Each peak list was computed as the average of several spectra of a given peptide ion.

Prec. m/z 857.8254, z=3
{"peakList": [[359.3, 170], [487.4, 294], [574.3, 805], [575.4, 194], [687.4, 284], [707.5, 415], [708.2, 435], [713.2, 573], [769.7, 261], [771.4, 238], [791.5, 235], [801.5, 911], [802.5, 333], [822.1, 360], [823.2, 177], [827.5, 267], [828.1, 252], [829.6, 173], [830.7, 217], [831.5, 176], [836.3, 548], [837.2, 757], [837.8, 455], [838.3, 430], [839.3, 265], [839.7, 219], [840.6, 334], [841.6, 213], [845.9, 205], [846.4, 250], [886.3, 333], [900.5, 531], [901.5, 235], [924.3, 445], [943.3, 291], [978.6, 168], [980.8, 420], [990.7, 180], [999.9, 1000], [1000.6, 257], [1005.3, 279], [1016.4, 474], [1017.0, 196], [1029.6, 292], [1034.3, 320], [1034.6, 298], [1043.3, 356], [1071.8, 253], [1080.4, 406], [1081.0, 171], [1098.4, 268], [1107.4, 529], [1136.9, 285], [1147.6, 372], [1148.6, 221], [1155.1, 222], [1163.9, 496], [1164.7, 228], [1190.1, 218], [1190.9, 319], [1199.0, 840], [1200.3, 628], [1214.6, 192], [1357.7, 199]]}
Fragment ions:
359.3  y3
487.4  y4
574.3  y5
575.4  y5 13C
687.4  y6
708.2  b14^2
713.2  y13^2
769.7  y14^2
801.5  y7
802.5  y7 13C
827.5  b16-H2O^2
836.3  b16^2
837.8  y15^2
886.3  b17^2
900.5  y8
901.5  y8 13C
924.3  y17^2
943.3  b18^2
980.8  y18^2
990.7  b19-H2O^2
999.9  b19^2
1016.4  y19^2
1029.6  y9
1034.6  b10
1043.3  b20^2
1080.4  y20^2
1107.4  b21^2
1136.9  y21^2
1147.6  b11
1148.6  b11 13C
1163.9  b22^2
1199.0  b23^2
1214.6  y11
1357.7  b13
Assignment: LSVLQALTAHLPLGQEVNLSQLAR, confident
PTMs: none
Monoisotopic mass: 2570.4544 Da
Explained intensity: 62%
Bond coverage: 19 of 23
Protein match: Peroxisomal ATPase PEX6 (Pex6, P54777)
Protein positions: 602-625
Organism: Rattus norvegicus
Residues the ladder does not order: L1-V3, T8-A9, P12-L13

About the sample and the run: Sampled organism(s): Rattus norvegicus. MS/MS fragmentation: CID. Low-resolution MS/MS; allow 0.5 m/z on fragment masses.